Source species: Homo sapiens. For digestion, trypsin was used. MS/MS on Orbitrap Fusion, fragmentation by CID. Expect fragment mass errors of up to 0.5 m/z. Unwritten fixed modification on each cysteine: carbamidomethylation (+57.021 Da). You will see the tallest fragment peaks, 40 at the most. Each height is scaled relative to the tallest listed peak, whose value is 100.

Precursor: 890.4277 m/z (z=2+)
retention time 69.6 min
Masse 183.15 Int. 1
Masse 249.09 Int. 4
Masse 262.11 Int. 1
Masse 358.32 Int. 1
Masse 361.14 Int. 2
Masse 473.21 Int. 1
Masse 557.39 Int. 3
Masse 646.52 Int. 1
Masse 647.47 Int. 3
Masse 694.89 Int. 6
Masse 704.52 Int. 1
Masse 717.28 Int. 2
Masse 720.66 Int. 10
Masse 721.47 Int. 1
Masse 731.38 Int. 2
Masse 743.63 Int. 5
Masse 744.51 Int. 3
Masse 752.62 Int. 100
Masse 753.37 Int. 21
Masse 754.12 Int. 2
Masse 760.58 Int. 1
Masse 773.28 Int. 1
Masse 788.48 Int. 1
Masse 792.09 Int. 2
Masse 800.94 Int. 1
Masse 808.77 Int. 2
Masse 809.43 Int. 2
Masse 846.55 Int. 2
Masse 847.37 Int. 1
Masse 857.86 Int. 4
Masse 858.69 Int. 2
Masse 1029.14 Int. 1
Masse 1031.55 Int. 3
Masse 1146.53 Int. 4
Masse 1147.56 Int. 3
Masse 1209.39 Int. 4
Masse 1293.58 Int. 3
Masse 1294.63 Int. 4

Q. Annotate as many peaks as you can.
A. y14^2+ at 752.62; y13-H2O^2+ at 694.89; a2 at 249.09; y11 at 1146.53; y11 isotope at 1147.56; y12^2+ at 647.47; y5 at 557.39; y12 at 1293.58; y2 at 262.11

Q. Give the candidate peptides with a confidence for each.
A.
1. YIPLM(+15.99)DNADSSPVVDK: very high, 99%